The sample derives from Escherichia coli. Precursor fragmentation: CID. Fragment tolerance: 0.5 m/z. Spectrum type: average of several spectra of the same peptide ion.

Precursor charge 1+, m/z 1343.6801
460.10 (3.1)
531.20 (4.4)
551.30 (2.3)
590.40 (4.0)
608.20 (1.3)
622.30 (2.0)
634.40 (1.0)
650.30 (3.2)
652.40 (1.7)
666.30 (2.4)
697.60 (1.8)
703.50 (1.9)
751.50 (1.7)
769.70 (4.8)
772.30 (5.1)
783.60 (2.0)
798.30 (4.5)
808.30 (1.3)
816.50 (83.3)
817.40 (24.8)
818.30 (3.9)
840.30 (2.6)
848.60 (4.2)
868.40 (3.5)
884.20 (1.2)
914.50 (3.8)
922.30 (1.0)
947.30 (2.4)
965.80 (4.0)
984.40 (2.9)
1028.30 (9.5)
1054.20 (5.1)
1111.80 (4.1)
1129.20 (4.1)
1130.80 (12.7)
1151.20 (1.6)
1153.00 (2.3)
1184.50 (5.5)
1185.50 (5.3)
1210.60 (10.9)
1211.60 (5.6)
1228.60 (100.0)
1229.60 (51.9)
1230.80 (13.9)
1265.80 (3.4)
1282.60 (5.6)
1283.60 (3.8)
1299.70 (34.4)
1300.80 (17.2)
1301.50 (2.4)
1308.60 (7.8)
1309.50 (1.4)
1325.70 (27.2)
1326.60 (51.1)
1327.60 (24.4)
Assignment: DVTPDATLAVADR 98%
Modified residues: none; Formula: C56H94N16O22; Theoretical neutral mass: 1342.6729 Da; Bonds covered: 3 of 12; Protein: Molybdopterin adenylyltransferase (mog, P0AF03); Stretches of unproven order: V2-T3, P4-D5, A6-R13
Fragment annotation: 816.50 y8, 817.40 y8 isotope, 1028.30 y10, 1210.60 y12-18, 1211.60 y12-18 isotope, 1228.60 y12, 1229.60 y12 isotope, 1325.70 prec-18, 1326.60 prec-17